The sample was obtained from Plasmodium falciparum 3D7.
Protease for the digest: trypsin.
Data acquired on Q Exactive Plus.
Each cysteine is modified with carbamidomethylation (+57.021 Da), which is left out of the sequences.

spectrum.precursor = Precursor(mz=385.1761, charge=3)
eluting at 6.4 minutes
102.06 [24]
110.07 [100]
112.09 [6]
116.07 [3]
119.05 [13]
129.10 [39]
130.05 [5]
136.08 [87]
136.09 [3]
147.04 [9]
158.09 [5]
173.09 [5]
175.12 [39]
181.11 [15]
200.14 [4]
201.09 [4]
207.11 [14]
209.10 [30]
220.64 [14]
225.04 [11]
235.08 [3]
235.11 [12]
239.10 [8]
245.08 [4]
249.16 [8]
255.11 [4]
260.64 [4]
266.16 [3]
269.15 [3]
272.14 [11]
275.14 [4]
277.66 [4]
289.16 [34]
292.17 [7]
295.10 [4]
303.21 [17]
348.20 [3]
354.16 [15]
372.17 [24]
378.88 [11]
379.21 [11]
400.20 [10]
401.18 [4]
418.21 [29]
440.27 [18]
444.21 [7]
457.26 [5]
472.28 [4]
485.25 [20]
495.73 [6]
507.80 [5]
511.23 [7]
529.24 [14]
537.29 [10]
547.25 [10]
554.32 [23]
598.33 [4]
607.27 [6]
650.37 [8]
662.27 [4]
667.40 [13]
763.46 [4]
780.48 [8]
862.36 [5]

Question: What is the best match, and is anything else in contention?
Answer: YKAEDEENR
Confidence: almost certain

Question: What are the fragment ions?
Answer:
102.06 → immonium E
112.09 → immonium R-NH3
136.08 → immonium Y
158.09 → y1-NH3
175.12 → y1
272.14 → y2-NH3
275.14 → b2-NH3
289.16 → y2
292.17 → b2
400.20 → y3-H2O
401.18 → y3-NH3
418.21 → y3
444.21 → internal KAED
495.73 → y8++
529.24 → y4-H2O
547.25 → y4
607.27 → b5
662.27 → y5
862.36 → y7

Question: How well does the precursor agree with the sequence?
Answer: Against the calculated m/z of 385.1755, the error is +1.5 ppm.

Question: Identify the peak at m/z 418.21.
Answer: The signal at m/z 418.21 corresponds to y3, namely the last 3 residues (ENR), charge 1+.

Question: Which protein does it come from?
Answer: Heat shock 70 kDa protein (P11144), residues 538 to 546; number of other genes with the same peptide: 2.